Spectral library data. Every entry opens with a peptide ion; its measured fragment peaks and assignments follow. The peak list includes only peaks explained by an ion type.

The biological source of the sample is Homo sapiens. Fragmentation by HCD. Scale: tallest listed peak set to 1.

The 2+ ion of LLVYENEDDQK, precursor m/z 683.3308
102.055 <0.152> (E immonium)
129.102 <0.235> (y(1)-H2O)
130.086 <0.125> (y(1)-NH3)
136.076 <0.242> (Y immonium)
147.113 <0.192> (y(1))
199.181 <0.812> (a(2))
227.175 <1.000> (b(2))
235.144 <0.216> (internal VY-CO)
244.093 <0.099> (internal EN)
258.145 <0.055> (y(2)-NH3)
263.139 <0.041> (internal VY)
275.171 <0.115> (y(2))
326.244 <0.107> (b(3))
390.197 <0.099> (y(3))
505.224 <0.034> (y(4))
634.264 <0.053> (y(5))
748.304 <0.151> (y(6))
859.336 <0.041> (y(7)-H2O)
877.352 <0.241> (y(7))
1023.395 <0.029> (y(8)-NH3)
1040.415 <0.432> (y(8))
1139.489 <0.379> (y(9))
Certainty: secure

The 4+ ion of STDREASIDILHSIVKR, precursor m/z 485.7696
158.093 <0.105> (y(1)-NH3)
161.092 <0.166> (a(2))
175.119 <0.714> (y(1))
189.087 <0.148> (b(2))
316.150 <0.138> (internal SID)
361.227 <0.231> (y(6)-H2O^2)
370.232 <0.776> (y(6)^2)
402.283 <0.120> (y(3))
426.774 <0.287> (y(7)^2)
483.317 <0.196> (y(8)^2)
515.371 <0.188> (y(4))
540.829 <0.553> (y(9)^2)
584.663 <0.162> (y(15)^3)
584.997 <0.233> (y(15)^3 M+1)
589.257 <0.126> (b(5))
602.399 <1.000> (y(5))
618.347 <0.146> (y(16)^3)
632.300 <0.117> (a(6))
640.888 <0.105> (y(11)^2)
660.294 <0.196> (b(6))
719.331 <0.112> (a(7))
739.457 <0.701> (y(6))
747.326 <0.480> (b(7))
852.542 <0.320> (y(7))
Certainty: secure

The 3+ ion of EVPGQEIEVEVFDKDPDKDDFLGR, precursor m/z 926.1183
201.123 <0.280> (a(2))
229.118 <0.087> (b(2))
283.140 <0.195> (internal PGQ)
412.182 <0.232> (internal PGQE)
492.294 <0.116> (y(4))
525.270 <0.080> (internal PGQEI)
531.764 <0.154> (y(9)^2)
607.319 <0.087> (y(5))
653.328 <0.096> (y(11)^2)
654.313 <0.082> (internal PGQEIE)
753.374 <0.059> (b(7))
850.079 <1.000> (y(22)^3)
882.420 <0.047> (b(8))
898.435 <0.097> (y(15)^2)
947.963 <0.116> (y(16)^2)
1003.473 <0.057> (y(17)-H2O^2)
1012.488 <0.221> (y(17)^2)
1062.520 <0.373> (y(9))
1069.028 <0.178> (y(18)^2)
1133.545 <0.155> (y(19)^2)
1177.545 <0.073> (y(10))
1178.553 <0.079> (y(10) M+1)
1226.091 <0.143> (y(21)^2)
1274.623 <0.301> (y(22)^2)
1305.642 <0.061> (y(11))
Certainty: secure